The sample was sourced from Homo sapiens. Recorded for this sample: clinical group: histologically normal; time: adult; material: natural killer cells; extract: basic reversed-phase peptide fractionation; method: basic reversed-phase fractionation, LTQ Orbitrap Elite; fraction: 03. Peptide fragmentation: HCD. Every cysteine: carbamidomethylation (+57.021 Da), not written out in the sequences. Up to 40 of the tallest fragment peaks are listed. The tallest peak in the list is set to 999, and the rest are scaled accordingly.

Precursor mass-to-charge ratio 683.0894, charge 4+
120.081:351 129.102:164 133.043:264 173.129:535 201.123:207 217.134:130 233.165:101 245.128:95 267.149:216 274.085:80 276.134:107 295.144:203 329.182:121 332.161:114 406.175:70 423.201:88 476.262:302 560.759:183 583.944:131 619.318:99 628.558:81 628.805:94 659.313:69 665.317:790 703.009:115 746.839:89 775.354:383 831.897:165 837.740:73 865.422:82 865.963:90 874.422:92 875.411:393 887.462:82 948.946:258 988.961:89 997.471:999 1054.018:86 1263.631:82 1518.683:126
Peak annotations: 476.262 -> y4 | 560.759 -> y11++ | 746.839 -> y14++ | 775.354 -> y15++ | 831.897 -> y16++ | 875.411 -> y17++ | 583.944 -> y17+++ | 948.946 -> y18++ | 997.471 -> y19++ | 665.317 -> y19+++ | 1054.018 -> y20++ | 703.009 -> y20+++ | 201.123 -> b2 | 329.182 -> b3 | 988.961 -> y19-NH3++ | 173.129 -> a2 | 217.134 -> internal PF-CO | 245.128 -> internal PF | 267.149 -> internal FF-CO | 276.134 -> internal QF | 295.144 -> internal FF | 332.161 -> internal PFS | 423.201 -> internal QFF | 120.081 -> Imm-F
Best candidate: SLQFFLPFSLGKEDGSGDRGDGPFR
Conf.: highly likely, 90%
Mods: none; Monoisotopic mass: 2728.3245 Da; Precursor mass error: +1.5 ppm; Backbone bonds with an ion: 11 of 24; Source protein: X-ray repair cross-complementing protein 5 (XRCC5, P13010); Protein positions: 160-184; Precursor neutral mass: 2728.328 Da